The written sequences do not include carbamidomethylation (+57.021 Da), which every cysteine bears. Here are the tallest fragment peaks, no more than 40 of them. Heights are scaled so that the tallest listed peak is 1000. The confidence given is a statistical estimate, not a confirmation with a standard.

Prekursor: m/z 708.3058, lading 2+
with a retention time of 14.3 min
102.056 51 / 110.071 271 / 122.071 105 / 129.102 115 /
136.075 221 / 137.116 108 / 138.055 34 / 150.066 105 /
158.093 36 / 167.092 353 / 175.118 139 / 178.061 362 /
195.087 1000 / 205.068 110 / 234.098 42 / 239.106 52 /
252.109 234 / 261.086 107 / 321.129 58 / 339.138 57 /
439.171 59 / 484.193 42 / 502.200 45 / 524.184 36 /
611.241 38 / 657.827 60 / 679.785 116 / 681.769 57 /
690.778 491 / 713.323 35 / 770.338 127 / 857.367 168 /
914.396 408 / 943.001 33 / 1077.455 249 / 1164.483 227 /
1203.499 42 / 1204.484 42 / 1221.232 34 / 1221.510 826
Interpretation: GHGSYGSGSSSGGYR (confidence 99%)
Modifications: none
Mass error: +7.7 ppm
Source protein: Keratin, type II cytoskeletal 1 (KRT1, P04264)
Order not fixed by the main ion series: S11-Y14
Marked peaks: b2 at 195.087, y13 at 1221.510, y10 at 914.396, a2 at 167.092, H immonium at 110.071, y11 at 1077.455, b3 at 252.109, y12 at 1164.483, Y immonium at 136.075, y9 at 857.367, y1 at 175.118, y8 at 770.338, y14^2 at 679.785, b10^2 at 439.171, b4-H2O at 321.129, b4 at 339.138, b5 at 502.200, b5-H2O at 484.193, y13-NH3 at 1204.484, b3-H2O at 234.098, y13-H2O at 1203.499, y1-NH3 at 158.093, y7 at 713.323

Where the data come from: Taxonomy: Homo sapiens. The method of fragmentation was HCD.